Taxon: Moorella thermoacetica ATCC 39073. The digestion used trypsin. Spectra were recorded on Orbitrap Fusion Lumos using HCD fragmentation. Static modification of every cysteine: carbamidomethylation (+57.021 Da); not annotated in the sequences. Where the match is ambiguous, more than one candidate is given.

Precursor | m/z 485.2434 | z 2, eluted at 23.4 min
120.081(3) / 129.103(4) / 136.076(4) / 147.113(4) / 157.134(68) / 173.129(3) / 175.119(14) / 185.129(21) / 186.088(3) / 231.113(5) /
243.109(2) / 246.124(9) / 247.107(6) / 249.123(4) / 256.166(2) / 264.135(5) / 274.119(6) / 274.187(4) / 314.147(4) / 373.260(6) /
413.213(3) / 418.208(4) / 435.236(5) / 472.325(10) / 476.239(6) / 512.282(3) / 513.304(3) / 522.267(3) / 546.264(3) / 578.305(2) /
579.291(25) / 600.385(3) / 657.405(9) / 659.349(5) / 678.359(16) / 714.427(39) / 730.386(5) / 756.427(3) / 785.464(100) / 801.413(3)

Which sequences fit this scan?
{"QYVGSPYR": "99%"}

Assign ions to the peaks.
* 136.08 = imm Y
* 175.12 = y1
* 264.14 = a2
* 274.12 = b2-H2O
* 418.21 = y3-NH3
* 435.24 = y3
* 476.24 = p-H2O^2
* 522.27 = y4
* 579.29 = y5
* 678.36 = y6
Likely also present: AIAGGQVVVR (2+), giving b2 185.13, b3 256.17, y2 274.19, y4 472.33, y5 600.39, y6 657.41, y7 714.43, y8 785.46